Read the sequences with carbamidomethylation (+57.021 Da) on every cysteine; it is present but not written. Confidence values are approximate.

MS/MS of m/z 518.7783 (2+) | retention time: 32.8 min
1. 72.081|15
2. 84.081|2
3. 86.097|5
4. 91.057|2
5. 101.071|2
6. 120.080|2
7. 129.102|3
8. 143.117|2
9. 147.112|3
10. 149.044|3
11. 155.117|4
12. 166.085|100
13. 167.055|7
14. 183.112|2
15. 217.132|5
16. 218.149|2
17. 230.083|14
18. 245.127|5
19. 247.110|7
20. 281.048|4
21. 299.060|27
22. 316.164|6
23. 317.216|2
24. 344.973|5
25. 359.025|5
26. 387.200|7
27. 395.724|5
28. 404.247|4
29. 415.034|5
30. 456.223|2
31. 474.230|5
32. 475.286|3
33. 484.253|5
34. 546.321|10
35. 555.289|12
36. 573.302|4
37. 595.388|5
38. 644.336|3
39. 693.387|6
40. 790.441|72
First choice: VM[+15.9949]PFAASVAK [secure, 99%]
PTMs: oxidation on M2; Molecular formula: C47H77N11O13S; Theoretical neutral mass: 1035.5423 Da; Precursor error: -0.2 ppm; Matched intensity: 42%; Organism: Paramecium tetraurelia
Assigned peaks: y1 +K = 147.11; y2 +A = 218.15; y3 +V = 317.22; y4 +S = 404.25; y5 +A = 475.29; y6 +A = 546.32; y7 +F = 693.39; y8 +P = 790.44; y8(2+) = 395.72; b2 +VM[+15.9949] = 247.11; y1-18 = 129.10; b2-64 = 183.11; a3 = 316.16; internal PFAA = 387.20; internal PFAAS = 474.23; internal PFAASV = 573.30; imm. V = 72.08; imm. K-17 = 84.08; imm. F = 120.08

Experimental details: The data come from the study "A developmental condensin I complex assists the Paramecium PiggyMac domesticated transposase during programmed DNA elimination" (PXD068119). The analysed material came from Paramecium tetraurelia. Cleaved with trypsin. Mass spectrometer: timsTOF Pro 2.